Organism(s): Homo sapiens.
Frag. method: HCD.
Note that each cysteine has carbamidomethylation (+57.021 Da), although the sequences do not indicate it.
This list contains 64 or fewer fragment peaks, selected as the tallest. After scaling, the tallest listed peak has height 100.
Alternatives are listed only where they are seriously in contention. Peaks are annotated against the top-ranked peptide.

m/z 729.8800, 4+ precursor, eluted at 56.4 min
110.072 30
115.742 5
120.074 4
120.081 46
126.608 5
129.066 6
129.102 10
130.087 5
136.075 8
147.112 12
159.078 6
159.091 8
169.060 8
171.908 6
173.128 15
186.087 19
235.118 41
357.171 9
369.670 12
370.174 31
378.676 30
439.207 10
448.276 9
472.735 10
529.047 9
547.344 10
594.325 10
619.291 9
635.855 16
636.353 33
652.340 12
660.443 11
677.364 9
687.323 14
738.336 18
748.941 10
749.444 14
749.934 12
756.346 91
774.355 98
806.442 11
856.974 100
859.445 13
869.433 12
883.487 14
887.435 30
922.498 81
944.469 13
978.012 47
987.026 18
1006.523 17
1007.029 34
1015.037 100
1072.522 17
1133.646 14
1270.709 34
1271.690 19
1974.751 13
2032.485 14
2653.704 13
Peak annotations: {"110.072": "H immonium", "120.081": "F immonium", "129.102": "y1-18", "130.087": "y1-17", "147.112": "y1", "186.087": "int GQ", "235.118": "b2", "378.676": "b7-18^2", "439.207": "b4", "448.276": "y4", "472.735": "b9^2", "547.344": "y5", "635.855": "y11^2", "636.353": "y11^2 isotope", "687.323": "b6", "748.941": "y13^2", "749.444": "y13^2 isotope", "756.346": "b7-18", "774.355": "b7", "806.442": "y14^2", "856.974": "y15^2", "859.445": "a8", "869.433": "b8-18", "887.435": "b8", "922.498": "y16^2", "944.469": "b9", "978.012": "y17-17^2", "1006.523": "y18-17^2", "1007.029": "y18-17^2 isotope", "1015.037": "y18^2", "1072.522": "b10", "1133.646": "y10", "1270.709": "y11"}
Peptide candidates: {"HPGFFTSIGQMTDLIHTEKDLVTSLK via the M+1 peak": "fairly confident, 90%"}
Share of listed intensity explained: 77%
Bonds covered: 15 of 25
Protein match: Prolyl 4-hydroxylase subunit alpha-1 (P4HA1, P13674)
Species: Homo sapiens